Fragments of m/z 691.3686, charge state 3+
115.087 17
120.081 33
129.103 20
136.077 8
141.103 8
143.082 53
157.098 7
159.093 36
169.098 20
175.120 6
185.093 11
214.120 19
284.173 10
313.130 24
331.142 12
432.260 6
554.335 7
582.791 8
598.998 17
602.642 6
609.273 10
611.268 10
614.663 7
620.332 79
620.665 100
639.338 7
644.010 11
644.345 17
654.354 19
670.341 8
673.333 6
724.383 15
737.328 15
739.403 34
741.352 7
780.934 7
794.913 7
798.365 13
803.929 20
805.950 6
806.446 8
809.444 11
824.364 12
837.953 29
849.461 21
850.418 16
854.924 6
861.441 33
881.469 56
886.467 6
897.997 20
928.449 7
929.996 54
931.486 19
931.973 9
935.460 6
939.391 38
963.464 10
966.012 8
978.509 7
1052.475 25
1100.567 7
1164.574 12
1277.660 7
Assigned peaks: 175.120 (y1); 609.273 (y5); 737.328 (y6); 850.418 (y7); 978.509 (y8); 1164.574 (y10); 582.791 (y10++); 1277.660 (y11); 639.338 (y11++); 724.383 (y13++); 780.934 (y14++); 809.444 (y15++); 837.953 (y16++); 881.469 (y17++); 929.996 (y18++); 620.332 (y18+++); 644.010 (y19+++); 143.082 (b2); 214.120 (b3); 673.333 (y6-CH4SO); 805.950 (y16-CH4SO++); 897.997 (y18-CH4SO++); 115.087 (a2); 620.665 (y18+++ 13C); 644.345 (y19+++ 13C); 806.446 (y16-CH4SO++ 13C)
Candidates: {"AAAPSGGLGLLGEKLQEAM[+15.9949]SR": "very high, 99%"}
Modifications: oxidation on M19; Theoretical neutral mass: 2071.0732 Da; Matched intensity: 52%; Backbone bonds with an ion: 14 of 20; Protein match: 30S ribosomal protein S1 (C3Y92_12240, A0A4P6HRL5); Location: 469-489; Measured neutral mass: 2071.084 Da
Likely also present: GSWLDFDYDHK/2 at m/z 691.81, with 284.173 (y2); 331.142 (b3); 824.364 (y6); 939.391 (y7); 1052.475 (y8)

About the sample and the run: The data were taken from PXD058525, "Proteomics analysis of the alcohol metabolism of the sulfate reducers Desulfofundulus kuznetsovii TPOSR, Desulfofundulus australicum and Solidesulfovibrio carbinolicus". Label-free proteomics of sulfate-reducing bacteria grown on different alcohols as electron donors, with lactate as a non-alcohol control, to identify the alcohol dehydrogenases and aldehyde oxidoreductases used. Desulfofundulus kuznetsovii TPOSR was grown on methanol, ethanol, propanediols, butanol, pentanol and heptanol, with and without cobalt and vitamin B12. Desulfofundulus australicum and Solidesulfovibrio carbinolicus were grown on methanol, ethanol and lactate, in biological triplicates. Conditions of this sample: material: cells; genotype: wild type; treatment: electron donor: ethanol; dose: 20 mM; medium: sulfate basal medium with cobalt and vitamin B12; time: mid-exponential phase. The protease used was trypsin. Mass spectrometer Orbitrap Exploris 480, fragmentation HCD.